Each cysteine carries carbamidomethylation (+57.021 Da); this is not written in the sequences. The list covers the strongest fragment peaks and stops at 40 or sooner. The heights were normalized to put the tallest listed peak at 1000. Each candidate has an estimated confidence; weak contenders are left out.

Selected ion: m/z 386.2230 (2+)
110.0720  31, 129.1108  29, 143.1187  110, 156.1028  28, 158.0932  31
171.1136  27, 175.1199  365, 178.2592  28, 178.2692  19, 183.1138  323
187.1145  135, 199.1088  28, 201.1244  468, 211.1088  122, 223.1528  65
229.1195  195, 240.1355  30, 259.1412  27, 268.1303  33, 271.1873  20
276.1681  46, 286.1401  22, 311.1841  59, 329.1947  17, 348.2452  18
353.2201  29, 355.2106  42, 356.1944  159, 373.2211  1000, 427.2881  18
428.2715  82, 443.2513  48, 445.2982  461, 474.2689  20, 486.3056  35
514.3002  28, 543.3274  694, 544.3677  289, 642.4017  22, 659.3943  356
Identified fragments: 175.1199 is y1 +R | 276.1681 is y2 +T | 373.2211 is y3 +P | 486.3056 is y4 +L | 543.3274 is y5 +G | 642.4017 is y6 +V | 229.1195 is b2 +EV | 286.1401 is b3 +G | 158.0932 is y1-NH3 | 259.1412 is y2-NH3 | 355.2106 is y3-H2O | 356.1944 is y3-NH3 | 211.1088 is b2-H2O | 268.1303 is b3-H2O | 201.1244 is a2 | 143.1187 is internal GL-CO | 171.1136 is internal GL | 199.1088 is internal PT
Potential peptides: {"EVGLPTR": "99%"}
PTMs: none
Formula: C33H58N10O11
Calculated monoisotopic mass: 770.4287 Da
Organism: Rhizobium etli
Neutral mass: 770.431 Da

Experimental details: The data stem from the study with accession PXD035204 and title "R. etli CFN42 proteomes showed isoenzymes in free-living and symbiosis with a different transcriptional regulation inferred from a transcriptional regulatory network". Origin (species): Rhizobium etli CFN 42. Sample details: strain: CFN42; material: bacteroids from root nodules; setting: symbiosis with Phaseolus vulgaris; time: 18 days post-inoculation. Cleavage enzyme: trypsin. The spectra come from LTQ, and fragmentation was by HCD.